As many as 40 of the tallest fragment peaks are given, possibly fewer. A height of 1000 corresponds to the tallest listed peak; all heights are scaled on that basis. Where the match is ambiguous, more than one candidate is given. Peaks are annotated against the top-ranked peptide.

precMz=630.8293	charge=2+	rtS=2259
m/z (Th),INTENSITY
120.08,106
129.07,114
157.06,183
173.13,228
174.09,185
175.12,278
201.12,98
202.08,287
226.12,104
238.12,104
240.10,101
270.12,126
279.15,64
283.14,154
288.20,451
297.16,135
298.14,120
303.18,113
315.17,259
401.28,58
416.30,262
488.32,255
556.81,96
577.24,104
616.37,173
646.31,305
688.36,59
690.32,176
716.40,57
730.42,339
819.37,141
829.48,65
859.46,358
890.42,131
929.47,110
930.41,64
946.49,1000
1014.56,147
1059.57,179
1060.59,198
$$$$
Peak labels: 175.12 (y1+ +R), 288.20 (y2+ +L), 401.28 (y3+ +L), 488.32 (y4+ +S), 616.37 (y5+ +Q), 730.42 (y6+ +N), 859.46 (y7+ +E), 946.49 (y8+ +S), 1059.57 (y9+ +L), 202.08 (b2+ +NS), 315.17 (b3+ +L), 929.47 (y8-NH3+), 297.16 (b3-H2O+), 298.14 (b3-NH3+), 174.09 (a2+), 173.13 (internal SL-CO), 201.12 (internal SL)
Assignment: NSLSENQSLLR
Assignment confidence: confident
Other possibilities: none in contention
Error: -2.3 ppm
Intensity explained: 60%
Bond coverage: 9 of 10
Measured neutral mass: 1259.644 Da
Residues whose order the peaks leave open: N1-S2

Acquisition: The specimen is from Homo sapiens. The experiment used HCD for fragmentation.